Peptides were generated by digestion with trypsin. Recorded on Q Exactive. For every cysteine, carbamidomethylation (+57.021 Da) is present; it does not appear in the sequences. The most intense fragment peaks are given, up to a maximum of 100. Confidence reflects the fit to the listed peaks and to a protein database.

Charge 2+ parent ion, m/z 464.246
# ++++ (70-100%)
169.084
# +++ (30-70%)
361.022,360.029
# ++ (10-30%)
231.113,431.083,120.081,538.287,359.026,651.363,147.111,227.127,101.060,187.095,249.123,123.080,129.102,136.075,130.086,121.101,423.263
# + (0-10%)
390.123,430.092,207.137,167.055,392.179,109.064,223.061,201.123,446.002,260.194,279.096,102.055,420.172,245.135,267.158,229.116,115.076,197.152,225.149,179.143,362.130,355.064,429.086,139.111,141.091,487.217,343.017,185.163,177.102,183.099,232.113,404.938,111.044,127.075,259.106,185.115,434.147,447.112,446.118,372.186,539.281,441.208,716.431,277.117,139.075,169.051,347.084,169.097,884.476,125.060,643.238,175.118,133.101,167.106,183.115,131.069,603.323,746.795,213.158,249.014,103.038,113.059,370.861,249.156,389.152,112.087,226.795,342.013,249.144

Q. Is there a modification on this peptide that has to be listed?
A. No reportable modification.

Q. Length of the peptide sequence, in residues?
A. A total of 7 residues.

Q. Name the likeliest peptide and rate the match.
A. EFLDYLK (0.98)

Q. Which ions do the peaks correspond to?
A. a1 (102.055); F immonium (120.081); y1-H2O (129.102); y1-NH3 (130.086); Y immonium (136.075); y1 (147.111); a2 (249.123); b2-H2O (259.106); y2 (260.194); b2 (277.117); b3-H2O (372.186); internal LDY (392.179); y3 (423.263); b4-H2O (487.217); y4 (538.287); y5 (651.363)

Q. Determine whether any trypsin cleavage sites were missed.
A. No, none.

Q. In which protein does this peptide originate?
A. Phosphate-binding protein PstS (pstS, P46338), residues 263 to 269.

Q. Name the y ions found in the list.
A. y1, y2, y3, y4 and y5.

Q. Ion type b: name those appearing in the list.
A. b2.